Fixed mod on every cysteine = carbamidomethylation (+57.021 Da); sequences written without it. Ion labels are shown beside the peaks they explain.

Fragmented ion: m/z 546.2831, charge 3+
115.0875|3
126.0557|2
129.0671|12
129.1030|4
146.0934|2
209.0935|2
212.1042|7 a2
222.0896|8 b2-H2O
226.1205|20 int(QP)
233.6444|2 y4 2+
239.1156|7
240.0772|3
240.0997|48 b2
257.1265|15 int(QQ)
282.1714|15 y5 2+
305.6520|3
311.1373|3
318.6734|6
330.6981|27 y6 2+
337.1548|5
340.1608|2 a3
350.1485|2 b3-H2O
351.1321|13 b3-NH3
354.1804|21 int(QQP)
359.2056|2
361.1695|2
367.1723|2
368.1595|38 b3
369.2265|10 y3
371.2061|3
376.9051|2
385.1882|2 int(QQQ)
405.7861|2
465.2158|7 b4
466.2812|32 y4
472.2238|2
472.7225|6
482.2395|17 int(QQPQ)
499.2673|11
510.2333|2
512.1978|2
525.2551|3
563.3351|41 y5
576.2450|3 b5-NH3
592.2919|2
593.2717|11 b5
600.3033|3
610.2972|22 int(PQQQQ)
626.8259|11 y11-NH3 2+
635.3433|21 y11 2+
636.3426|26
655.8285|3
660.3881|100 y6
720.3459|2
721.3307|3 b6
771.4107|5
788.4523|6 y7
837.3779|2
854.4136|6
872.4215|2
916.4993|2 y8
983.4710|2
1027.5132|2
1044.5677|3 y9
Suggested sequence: (pyro)-QQQPQQQQPPPPPR
Probability correct: 0.99
Modified residues: cyclisation to pyroglutamate on the N-terminus
Elemental formula: C71H109N23O22
Precursor error: +9.6 ppm
Bond coverage: 10 of 13
Organism: Homo sapiens
Precursor neutral mass: 1635.827 Da
Stretches of unproven order: Q1-Q2, P12-R14

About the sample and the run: The sample comes from Homo sapiens. Fragmentation method: HCD.